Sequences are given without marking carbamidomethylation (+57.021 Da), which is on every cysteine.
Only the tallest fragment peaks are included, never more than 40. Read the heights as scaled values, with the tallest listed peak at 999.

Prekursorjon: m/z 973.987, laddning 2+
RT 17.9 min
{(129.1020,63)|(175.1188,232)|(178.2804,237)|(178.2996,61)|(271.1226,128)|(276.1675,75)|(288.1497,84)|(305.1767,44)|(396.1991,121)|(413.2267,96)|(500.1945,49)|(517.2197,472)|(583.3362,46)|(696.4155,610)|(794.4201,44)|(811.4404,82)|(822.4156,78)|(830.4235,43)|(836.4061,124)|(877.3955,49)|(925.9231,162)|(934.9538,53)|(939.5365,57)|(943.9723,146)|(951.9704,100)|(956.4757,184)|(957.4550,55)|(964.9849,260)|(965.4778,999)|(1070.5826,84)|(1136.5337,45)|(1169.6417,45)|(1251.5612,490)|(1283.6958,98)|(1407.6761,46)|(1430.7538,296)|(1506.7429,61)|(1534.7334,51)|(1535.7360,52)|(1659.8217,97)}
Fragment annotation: 175.12 y1 +R, 276.17 y2 +T, 413.23 y3 +H, 583.34 y5 +AV, 696.42 y6 +L, 811.44 y7 +D, 939.54 y8 +K, 1070.58 y9 +M, 1169.64 y10 +V, 1283.70 y11 +N, 1430.75 y12 +F, 1659.82 y14 +ND, 830.42 y14++, 288.15 b2 +MR, 517.22 b4 +ND, 877.40 b7 +FNV, 1136.53 b9 +MK, 1251.56 b10 +D, 1534.73 b13 +LAV, 836.41 b14++ +H, 396.20 y3-NH3, 794.42 y7-NH3, 271.12 b2-NH3, 500.19 b4-NH3, 964.98 precursor-H2O++, 965.48 precursor-NH3++, 1535.74 b13 13C
Candidate sequences: {"MRNDFNVMKDLAVHTR": "99%"}
Calculated monoisotopic mass: 1945.9615 Da
Bond coverage: 12 of 15
Taxon: Mus musculus
Order not fixed by the main ion series: M1-R2, N3-D4, A12-V13

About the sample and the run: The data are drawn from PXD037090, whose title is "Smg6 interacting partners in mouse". Organism of origin: Mus musculus. The sample: material: chromatoid body from testis; genotype: control (Smg6 floxed, Ngn3-Cre negative); extract: DDX4 immunoprecipitation (chromatoid body isolation). Digested with trypsin. Note that the data were acquired on LTQ Orbitrap Elite with HCD fragmentation.